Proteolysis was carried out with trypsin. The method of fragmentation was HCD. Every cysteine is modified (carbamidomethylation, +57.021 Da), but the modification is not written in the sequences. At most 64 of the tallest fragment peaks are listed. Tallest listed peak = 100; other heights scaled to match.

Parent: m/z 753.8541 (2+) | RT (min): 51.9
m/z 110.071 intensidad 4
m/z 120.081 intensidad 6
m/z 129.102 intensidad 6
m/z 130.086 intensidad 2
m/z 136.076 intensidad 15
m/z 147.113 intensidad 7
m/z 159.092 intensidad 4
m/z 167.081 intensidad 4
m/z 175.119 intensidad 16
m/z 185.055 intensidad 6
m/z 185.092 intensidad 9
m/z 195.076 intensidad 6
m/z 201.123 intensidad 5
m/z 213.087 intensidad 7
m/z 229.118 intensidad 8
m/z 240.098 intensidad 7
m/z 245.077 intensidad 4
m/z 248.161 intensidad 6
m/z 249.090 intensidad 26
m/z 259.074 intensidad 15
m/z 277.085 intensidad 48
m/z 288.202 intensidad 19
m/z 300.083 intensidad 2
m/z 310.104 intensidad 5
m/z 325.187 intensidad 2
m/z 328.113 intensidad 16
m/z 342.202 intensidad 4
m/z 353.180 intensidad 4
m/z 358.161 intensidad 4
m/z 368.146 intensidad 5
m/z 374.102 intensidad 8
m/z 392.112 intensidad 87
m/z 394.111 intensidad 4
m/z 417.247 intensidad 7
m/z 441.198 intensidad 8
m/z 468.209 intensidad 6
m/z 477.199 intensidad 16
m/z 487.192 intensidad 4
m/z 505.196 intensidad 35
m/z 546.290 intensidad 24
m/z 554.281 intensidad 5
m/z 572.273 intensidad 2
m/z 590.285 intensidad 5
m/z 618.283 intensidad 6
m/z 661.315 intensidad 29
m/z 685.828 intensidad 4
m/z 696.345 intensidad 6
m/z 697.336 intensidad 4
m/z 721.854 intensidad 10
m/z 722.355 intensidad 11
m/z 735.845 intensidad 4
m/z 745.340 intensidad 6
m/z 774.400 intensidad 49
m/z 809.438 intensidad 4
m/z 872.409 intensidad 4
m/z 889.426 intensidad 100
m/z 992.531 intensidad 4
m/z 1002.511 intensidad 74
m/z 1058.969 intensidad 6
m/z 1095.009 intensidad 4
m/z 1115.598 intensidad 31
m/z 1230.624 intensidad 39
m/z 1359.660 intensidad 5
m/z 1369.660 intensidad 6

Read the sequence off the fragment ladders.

Precursor m/z 753.8541 at 2+ works out to 1505.694 Da neutral mass.

y ions in order from the C-terminus, measured from water plus a proton (19.018):
y1 175.119: +156.101 = R
y2 288.202: +113.083 = L/I
y3 417.247: +129.045 = E
y4 546.290: +129.043 = E
y5 661.315: +115.025 = D
y6 774.400: +113.085 = L/I
y7 889.426: +115.026 = D
y8 1002.511: +113.085 = L/I
y9 1115.598: +113.087 = L/I
y10 1230.624: +115.026 = D
y11 1359.660: +129.036 = E
What is left from the last y ion to MH+: 147.04 = M(+15.99)

From the N-terminus, the b series, with one proton (1.007) as its origin:
b2 277.085: +276.078 = a gap that may be E + M(+15.99) (this step gives no order)
b3 392.112: +115.027 = D
b4 505.196: +113.084 = L/I
b5 618.283: +113.087 = L/I

With a calculated mass of 1505.692 Da, M(+15.99)EDLLDLDEELR is the matched peptide. Note that the steps do not separate L from I.

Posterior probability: 0.99
Explained peaks: y1+ = 175.119 | y2+ = 288.202 | y3+ = 417.247 | y4+ = 546.290 | y5+ = 661.315 | y6+ = 774.400 | y7+ = 889.426 | y8+ = 1002.511 | y9+ = 1115.598 | y10+ = 1230.624 | y11+ = 1359.660 | b2+ = 277.085 | b3+ = 392.112 | b4+ = 505.196 | b5+ = 618.283 | b2-CH4SO+ = 213.087 | b2-H2O+ = 259.074 | b3-CH4SO+ = 328.113 | b3-H2O+ = 374.102 | b4-CH4SO+ = 441.198 | b5-CH4SO+ = 554.281 | a2+ = 249.090 | a4+ = 477.199 | a5+ = 590.285 | precursor-CH4SO++ = 721.854 | precursor-NH3++ = 745.340 | internal-DL-CO = 201.123 | internal-DL = 229.118 | internal-ED = 245.077 | internal-DLL = 342.202 | internal-EDL = 358.161 | precursor-CH4SO++ isotope = 722.355